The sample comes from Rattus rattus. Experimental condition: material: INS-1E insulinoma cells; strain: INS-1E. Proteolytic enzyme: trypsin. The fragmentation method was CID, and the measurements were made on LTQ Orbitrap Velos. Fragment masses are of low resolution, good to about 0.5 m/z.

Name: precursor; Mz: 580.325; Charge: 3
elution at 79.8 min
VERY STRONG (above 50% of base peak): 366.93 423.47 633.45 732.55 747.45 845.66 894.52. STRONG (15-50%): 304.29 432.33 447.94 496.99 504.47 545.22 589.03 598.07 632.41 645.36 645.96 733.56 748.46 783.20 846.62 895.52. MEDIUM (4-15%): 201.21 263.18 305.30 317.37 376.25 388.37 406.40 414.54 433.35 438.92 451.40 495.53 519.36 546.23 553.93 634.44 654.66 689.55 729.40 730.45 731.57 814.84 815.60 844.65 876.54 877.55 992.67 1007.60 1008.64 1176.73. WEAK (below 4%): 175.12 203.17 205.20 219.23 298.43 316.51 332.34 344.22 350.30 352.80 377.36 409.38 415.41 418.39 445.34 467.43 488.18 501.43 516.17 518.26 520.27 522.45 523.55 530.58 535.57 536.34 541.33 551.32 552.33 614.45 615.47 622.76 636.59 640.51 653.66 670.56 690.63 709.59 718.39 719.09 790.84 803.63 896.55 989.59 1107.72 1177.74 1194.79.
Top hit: (+304.21)-TLNVLFDSLQER (almost certain)
Mods: an iTRAQ 8-plex tag on the N-terminus; Calculated mass: 1737.9568 Da; Intensity explained: 78%; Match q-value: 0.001; Source protein: Kinesin family member 20B (Kif20b, A0A8I6AFD4); Order not shown by the fragments: none
Labelled peaks: {"175.12": "y1", "304.29": "y2", "432.33": "y3", "632.41": "y5", "747.45": "y6", "894.52": "y7", "447.94": "y7++", "1007.60": "y8", "504.47": "y8++", "553.93": "y9++", "406.40": "b1", "519.36": "b2", "633.45": "b3", "732.55": "b4", "366.93": "b4++", "845.66": "b5", "423.47": "b5++", "992.67": "b6", "496.99": "b6++", "1107.72": "b7", "1194.79": "b8", "598.07": "b8++", "654.66": "b9++", "783.20": "b11++", "614.45": "y5-H2O", "729.40": "y6-H2O", "876.54": "y7-H2O", "989.59": "y8-H2O", "501.43": "b2-H2O", "1176.73": "b8-H2O", "589.03": "b8-H2O++", "645.36": "b9-H2O++", "433.35": "y3 iso1", "520.27": "b2 iso1", "634.44": "b3 iso1", "733.56": "b4 iso1", "748.46": "y6 iso1", "846.62": "b5 iso1", "877.55": "y7-H2O iso1", "895.52": "y7 iso1", "1008.64": "y8 iso1"}